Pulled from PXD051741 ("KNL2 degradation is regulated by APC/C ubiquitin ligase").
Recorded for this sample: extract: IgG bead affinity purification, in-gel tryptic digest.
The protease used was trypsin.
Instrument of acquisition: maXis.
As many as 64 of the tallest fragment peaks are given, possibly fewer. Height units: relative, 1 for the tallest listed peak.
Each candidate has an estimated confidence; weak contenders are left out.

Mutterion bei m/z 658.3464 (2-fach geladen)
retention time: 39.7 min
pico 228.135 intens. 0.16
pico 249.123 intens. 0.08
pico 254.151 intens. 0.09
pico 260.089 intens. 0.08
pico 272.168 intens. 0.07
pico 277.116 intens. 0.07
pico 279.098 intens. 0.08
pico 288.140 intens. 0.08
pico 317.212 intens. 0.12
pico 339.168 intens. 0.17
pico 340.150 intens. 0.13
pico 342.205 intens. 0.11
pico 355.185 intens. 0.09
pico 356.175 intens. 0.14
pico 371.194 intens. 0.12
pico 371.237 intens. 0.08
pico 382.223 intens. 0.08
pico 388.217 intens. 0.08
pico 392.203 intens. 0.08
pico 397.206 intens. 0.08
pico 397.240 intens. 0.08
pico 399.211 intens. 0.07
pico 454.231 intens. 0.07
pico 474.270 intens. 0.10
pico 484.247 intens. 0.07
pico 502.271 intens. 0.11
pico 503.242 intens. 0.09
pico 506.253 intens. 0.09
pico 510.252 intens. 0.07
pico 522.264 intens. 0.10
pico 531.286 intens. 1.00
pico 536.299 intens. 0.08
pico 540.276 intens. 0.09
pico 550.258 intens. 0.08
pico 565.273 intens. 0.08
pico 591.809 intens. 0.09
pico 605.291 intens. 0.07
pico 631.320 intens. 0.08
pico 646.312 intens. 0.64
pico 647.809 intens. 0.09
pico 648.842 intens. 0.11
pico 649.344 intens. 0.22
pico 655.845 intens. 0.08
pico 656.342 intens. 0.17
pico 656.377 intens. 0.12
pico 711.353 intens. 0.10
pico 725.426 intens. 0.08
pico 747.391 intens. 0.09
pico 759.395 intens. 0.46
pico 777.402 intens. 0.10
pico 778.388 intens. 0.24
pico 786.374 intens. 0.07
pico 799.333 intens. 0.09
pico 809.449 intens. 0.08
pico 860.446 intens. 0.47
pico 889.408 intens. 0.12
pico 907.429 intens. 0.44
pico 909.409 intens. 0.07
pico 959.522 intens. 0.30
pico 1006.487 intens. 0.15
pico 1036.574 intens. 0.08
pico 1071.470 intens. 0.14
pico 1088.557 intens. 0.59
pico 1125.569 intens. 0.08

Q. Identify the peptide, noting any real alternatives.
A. {"QVEVTIN[Deamidated]GIGER": 0.99}

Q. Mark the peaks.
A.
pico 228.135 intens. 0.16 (b2)
pico 249.123 intens. 0.08 (unassigned)
pico 254.151 intens. 0.09 (unassigned)
pico 260.089 intens. 0.08 (unassigned)
pico 272.168 intens. 0.07 (unassigned)
pico 277.116 intens. 0.07 (unassigned)
pico 279.098 intens. 0.08 (unassigned)
pico 288.140 intens. 0.08 (unassigned)
pico 317.212 intens. 0.12 (unassigned)
pico 339.168 intens. 0.17 (b3-H2O)
pico 340.150 intens. 0.13 (b3-NH3)
pico 342.205 intens. 0.11 (unassigned)
pico 355.185 intens. 0.09 (unassigned)
pico 356.175 intens. 0.14 (unassigned)
pico 371.194 intens. 0.12 (y7-H2O(2+))
pico 371.237 intens. 0.08 (unassigned)
pico 382.223 intens. 0.08 (unassigned)
pico 388.217 intens. 0.08 (unassigned)
pico 392.203 intens. 0.08 (unassigned)
pico 397.206 intens. 0.08 (unassigned)
pico 397.240 intens. 0.08 (unassigned)
pico 399.211 intens. 0.07 (unassigned)
pico 454.231 intens. 0.07 (unassigned)
pico 474.270 intens. 0.10 (y4)
pico 484.247 intens. 0.07 (unassigned)
pico 502.271 intens. 0.11 (unassigned)
pico 503.242 intens. 0.09 (unassigned)
pico 506.253 intens. 0.09 (unassigned)
pico 510.252 intens. 0.07 (unassigned)
pico 522.264 intens. 0.10 (unassigned)
pico 531.286 intens. 1.00 (y5)
pico 536.299 intens. 0.08 (unassigned)
pico 540.276 intens. 0.09 (b5-NH3)
pico 550.258 intens. 0.08 (unassigned)
pico 565.273 intens. 0.08 (unassigned)
pico 591.809 intens. 0.09 (unassigned)
pico 605.291 intens. 0.07 (unassigned)
pico 631.320 intens. 0.08 (unassigned)
pico 646.312 intens. 0.64 (y6)
pico 647.809 intens. 0.09 (unassigned)
pico 648.842 intens. 0.11 (unassigned)
pico 649.344 intens. 0.22 (p-H2O(2+))
pico 655.845 intens. 0.08 (unassigned)
pico 656.342 intens. 0.17 (unassigned)
pico 656.377 intens. 0.12 (unassigned)
pico 711.353 intens. 0.10 (unassigned)
pico 725.426 intens. 0.08 (unassigned)
pico 747.391 intens. 0.09 (unassigned)
pico 759.395 intens. 0.46 (y7)
pico 777.402 intens. 0.10 (unassigned)
pico 778.388 intens. 0.24 (unassigned)
pico 786.374 intens. 0.07 (unassigned)
pico 799.333 intens. 0.09 (unassigned)
pico 809.449 intens. 0.08 (unassigned)
pico 860.446 intens. 0.47 (y8)
pico 889.408 intens. 0.12 (unassigned)
pico 907.429 intens. 0.44 (unassigned)
pico 909.409 intens. 0.07 (unassigned)
pico 959.522 intens. 0.30 (y9)
pico 1006.487 intens. 0.15 (unassigned)
pico 1036.574 intens. 0.08 (unassigned)
pico 1071.470 intens. 0.14 (unassigned)
pico 1088.557 intens. 0.59 (y10)
pico 1125.569 intens. 0.08 (unassigned)